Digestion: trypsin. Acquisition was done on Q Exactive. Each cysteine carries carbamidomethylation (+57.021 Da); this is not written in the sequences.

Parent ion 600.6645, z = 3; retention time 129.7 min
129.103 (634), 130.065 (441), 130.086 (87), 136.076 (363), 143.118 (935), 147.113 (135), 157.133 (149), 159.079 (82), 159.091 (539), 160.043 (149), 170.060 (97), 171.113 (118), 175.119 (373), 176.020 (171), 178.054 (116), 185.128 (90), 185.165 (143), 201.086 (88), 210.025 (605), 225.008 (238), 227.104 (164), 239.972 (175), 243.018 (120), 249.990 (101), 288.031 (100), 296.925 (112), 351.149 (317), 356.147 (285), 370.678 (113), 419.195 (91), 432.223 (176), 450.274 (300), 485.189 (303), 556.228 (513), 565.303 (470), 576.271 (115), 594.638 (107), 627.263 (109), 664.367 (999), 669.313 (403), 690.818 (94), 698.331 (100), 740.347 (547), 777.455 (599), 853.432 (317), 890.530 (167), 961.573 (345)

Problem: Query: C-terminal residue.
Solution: It is lysine (K).

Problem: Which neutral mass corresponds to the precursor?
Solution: M = (m/z − 1.00728) × 3 = 1798.972 Da.

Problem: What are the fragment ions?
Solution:
- 129.103: y1-H2O
- 130.086: y1-NH3
- 143.118: a2
- 147.113: y1
- 171.113: b2
- 356.147: internal PEE
- 419.195: internal VN(deam)GF
- 450.274: y4
- 485.189: internal PEEE
- 556.228: internal PEEEA
- 565.303: y5
- 664.367: y6
- 669.313: internal PEEEAI
- 777.455: y7
- 890.530: y8
- 961.573: y9

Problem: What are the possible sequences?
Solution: GIPEEEAIALIVN(deam)GFVK - 0.99

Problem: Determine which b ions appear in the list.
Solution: b2.

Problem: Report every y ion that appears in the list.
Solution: y1, y4, y5, y6, y7, y8 and y9.